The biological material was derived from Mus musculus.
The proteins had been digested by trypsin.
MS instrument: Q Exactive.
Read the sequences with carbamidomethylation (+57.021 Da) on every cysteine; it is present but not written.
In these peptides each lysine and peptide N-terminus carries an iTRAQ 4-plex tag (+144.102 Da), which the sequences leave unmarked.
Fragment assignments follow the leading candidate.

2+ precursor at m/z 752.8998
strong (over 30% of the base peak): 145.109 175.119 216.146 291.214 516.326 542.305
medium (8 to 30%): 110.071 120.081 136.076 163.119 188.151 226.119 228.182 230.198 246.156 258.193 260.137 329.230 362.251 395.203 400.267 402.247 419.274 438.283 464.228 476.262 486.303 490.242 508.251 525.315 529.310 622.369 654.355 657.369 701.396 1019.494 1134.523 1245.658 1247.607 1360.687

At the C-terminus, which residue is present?
Arginine, written R.

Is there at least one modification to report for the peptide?
No reportable modification.

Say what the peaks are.
175.12,y1
246.16,y2
701.40,y7
1019.49,y10
1134.52,y11
1247.61,y12
258.19,b1
486.30,b3
230.20,a1
145.11,intact tag

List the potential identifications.
LIDSCASPASLAR [99%]

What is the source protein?
Aspartyl aminopeptidase (Dnpep, Q9Z2W0), residues 274 to 286; number of other genes with the same peptide: 1.